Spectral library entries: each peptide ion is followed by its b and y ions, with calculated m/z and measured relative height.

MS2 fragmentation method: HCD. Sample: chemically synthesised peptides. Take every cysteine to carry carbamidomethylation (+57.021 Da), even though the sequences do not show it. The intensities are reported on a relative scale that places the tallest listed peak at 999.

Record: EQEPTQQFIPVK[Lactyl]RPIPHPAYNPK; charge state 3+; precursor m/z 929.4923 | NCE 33
147.113 72 y1
244.166 164 y2
258.108 191 b2
358.208 82 y3
521.272 58 y4
645.359 31 y11 2+
689.362 316 y6
745.417 40 y12 2+
843.478 999 y14 2+
900.020 264 y15 2+
923.473 156 y8
973.554 279 y16 2+
1037.583 404 y17 2+
1101.613 130 y18 2+
1133.603 56 b19 2+
1133.610 56 y10
1152.137 98 y19 2+
1200.663 316 y20 2+
1265.184 70 y21 2+
1685.949 229 y14

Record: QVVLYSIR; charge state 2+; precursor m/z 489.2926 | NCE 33
175.119 247 y1
228.134 139 b2
288.203 53 y2
327.203 36 b3
375.235 270 y3
538.298 664 y4
651.382 624 y5
750.451 999 y6
849.519 72 y7

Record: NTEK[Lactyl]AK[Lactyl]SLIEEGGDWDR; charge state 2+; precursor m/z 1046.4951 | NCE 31
175.119 285 y1
216.098 999 b2
345.140 69 b3
476.225 97 y3
545.257 113 b4
595.278 18 y10 2+
616.294 75 b5
638.794 17 y11 2+
648.274 32 y5
694.351 94 b11 2+
705.295 64 y6
751.373 59 b13 2+
816.410 53 b6
834.338 79 y7
874.429 24 y14 2+
901.926 8 b15 2+
903.442 136 b7
963.380 93 y8
989.474 21 y16 2+
1076.464 143 y9
1189.548 101 y10
1276.580 234 y11
1476.697 164 y12
1547.734 113 y13
1747.850 24 y14
1917.871 12 b16

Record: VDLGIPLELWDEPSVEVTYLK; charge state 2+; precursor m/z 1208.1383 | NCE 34
147.113 195 y1
215.103 163 b2
260.197 172 y2
328.187 198 b3
385.208 999 b4
423.260 176 y3
498.292 162 b5
524.308 297 y4
595.345 101 b6
623.376 263 y5
752.419 308 y6
837.472 80 b8
851.487 120 y7
938.519 91 y8
1035.572 985 y9
1164.615 425 y10
1279.642 434 y11
1465.721 576 y12
1578.805 271 y13
1707.848 104 y14
1917.984 258 y16

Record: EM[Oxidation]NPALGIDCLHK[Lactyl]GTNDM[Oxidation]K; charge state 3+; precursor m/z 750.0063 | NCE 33
147.113 632 y1
277.085 824 b2
294.148 999 y2
391.128 382 b3
409.175 128 y3
441.205 130 y7 2+
509.735 136 y8 2+
523.218 93 y4
672.302 188 b6
681.287 474 y6
788.858 114 y13 2+
880.919 94 y15 2+
881.403 732 y7
1018.462 570 y8
1131.546 185 y9

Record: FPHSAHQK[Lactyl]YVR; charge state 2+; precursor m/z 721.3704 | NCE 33
175.119 85 y1
382.187 90 b3
437.251 58 y3
530.780 89 y8 2+
599.310 999 y9 2+
647.836 394 y10 2+
765.425 137 y5
902.484 274 y6
973.521 347 y7
1060.553 771 y8
1197.612 281 y9

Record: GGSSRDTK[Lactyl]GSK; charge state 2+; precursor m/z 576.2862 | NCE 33
115.050 35 b2
147.113 559 y1
234.145 261 y2
291.166 999 y3
491.282 120 y4
503.233 79 b10 2+
560.242 131 b6
592.330 302 y5
661.290 55 b7
707.357 65 y6
918.428 97 b9

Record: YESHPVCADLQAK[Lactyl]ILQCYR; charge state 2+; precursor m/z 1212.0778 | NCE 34
175.119 565 y1
293.113 167 b2
338.182 227 y2
380.145 150 b3
517.204 999 b4
614.257 238 b5
713.325 367 b6

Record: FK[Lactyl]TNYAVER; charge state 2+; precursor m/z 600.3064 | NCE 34
175.119 121 y1
304.162 47 y2
348.192 157 b2
403.230 46 y3
449.239 39 b3
474.267 122 y4
526.772 15 y8 2+
637.330 123 y5
726.346 9 b5
751.373 221 y6
852.421 999 y7
1052.537 102 y8

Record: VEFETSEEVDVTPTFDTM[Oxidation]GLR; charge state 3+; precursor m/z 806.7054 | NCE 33
175.119 999 y1
229.118 418 b2
288.203 280 y2
505.229 111 b4
527.255 262 y9 2+
593.308 126 y5
606.277 87 b5
693.309 194 b6
708.334 187 y6
822.352 120 b7
855.403 342 y7
951.394 120 b8
956.451 226 y8
1053.503 635 y9
1154.551 236 y10
1165.490 113 b10

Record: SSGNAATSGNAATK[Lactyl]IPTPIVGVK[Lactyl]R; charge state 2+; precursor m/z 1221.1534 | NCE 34
175.119 81 y1
346.136 18 b4
375.235 43 y2
417.173 50 b5
474.303 13 y3
488.210 21 b6
531.325 93 y4
589.258 14 b7
630.393 71 y5
676.290 12 b8
840.530 166 y7
847.354 15 b10
918.391 29 b11
941.578 28 y8
989.428 12 b12
1038.631 999 y9
1151.715 232 y10
1290.592 12 b14
1351.831 114 y11
1452.878 158 y12
1523.916 129 y13
1594.953 65 y14
1708.996 27 y15
1766.017 57 y16
1853.049 63 y17
1954.097 25 y18